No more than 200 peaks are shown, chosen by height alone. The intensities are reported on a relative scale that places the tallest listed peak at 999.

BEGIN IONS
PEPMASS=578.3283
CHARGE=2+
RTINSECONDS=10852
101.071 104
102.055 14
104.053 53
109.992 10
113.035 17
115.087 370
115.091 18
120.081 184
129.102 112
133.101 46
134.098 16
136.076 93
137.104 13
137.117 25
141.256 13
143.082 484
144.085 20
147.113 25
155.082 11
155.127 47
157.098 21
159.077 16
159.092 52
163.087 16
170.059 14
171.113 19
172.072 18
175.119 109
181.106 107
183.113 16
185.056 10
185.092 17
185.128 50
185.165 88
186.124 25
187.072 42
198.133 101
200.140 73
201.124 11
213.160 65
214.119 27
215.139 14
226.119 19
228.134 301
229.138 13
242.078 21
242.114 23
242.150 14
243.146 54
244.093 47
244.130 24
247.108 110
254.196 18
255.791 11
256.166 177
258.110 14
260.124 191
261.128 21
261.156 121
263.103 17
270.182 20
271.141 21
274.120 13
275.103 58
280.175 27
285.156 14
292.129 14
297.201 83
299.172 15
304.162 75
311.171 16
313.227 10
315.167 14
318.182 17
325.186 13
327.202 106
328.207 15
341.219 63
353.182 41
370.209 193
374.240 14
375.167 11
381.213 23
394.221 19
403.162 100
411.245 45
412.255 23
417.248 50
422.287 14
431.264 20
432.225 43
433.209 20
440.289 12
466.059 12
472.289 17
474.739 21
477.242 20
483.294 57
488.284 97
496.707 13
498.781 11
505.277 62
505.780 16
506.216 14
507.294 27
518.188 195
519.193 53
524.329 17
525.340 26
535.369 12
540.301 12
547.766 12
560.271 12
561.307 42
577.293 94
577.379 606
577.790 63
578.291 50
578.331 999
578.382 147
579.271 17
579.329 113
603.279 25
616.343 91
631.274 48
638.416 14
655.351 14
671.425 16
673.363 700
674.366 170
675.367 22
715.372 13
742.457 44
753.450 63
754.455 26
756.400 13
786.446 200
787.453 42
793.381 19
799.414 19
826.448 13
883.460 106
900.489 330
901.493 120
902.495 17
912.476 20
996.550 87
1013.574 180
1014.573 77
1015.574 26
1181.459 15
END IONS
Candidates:
1. (+43.01)-VLNLGQALER: 0.99
Chemical formula: C49H86N16O16; Monoisotopic mass: 1154.6408 Da; Error: +1.1 ppm; Intensity explained: 54%; Cleavages seen: 9 of 9; Protein match: THO complex subunit 2 (THOC2, Q8NI27); Protein positions: 1137-1146; Neutral mass: 1154.642 Da
Ions assigned:
101.071: imm. Q
102.055: imm. E
115.087: a1
143.082: b1
144.085: b1 M+1
171.113: internal-LG
175.119: y1
185.128: internal-AL
200.140: internal-LN-CO
228.134: internal-LN
229.138: internal-LN M+1
256.166: b2
285.156: internal-NLG
299.172: internal-LGQ
304.162: y2
341.219: internal-LNL
353.182: b3-NH3
370.209: b3
417.248: y3
483.294: b4
488.284: y4
498.781: y9-NH3²⁺
507.294: y9²⁺
578.331: precursor²⁺
616.343: y5
655.351: y6-H2O
673.363: y6
674.366: y6 M+1
675.367: y6 M+2
786.446: y7
787.453: y7 M+1
883.460: y8-NH3
900.489: y8
901.493: y8 M+1
902.495: y8 M+2
996.550: y9-NH3
1013.574: y9
1014.573: y9 M+1
1015.574: y9 M+2

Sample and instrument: The sample originates from Homo sapiens. Sample conditions: material: cells; strain: 143B.TK- and its rho0 derivative (mixed); method: SILAC labelling, Q Exactive; silac mix: rho0 cells versus parental 143B.TK- cells. Proteolysis: trypsin. These are HCD spectra.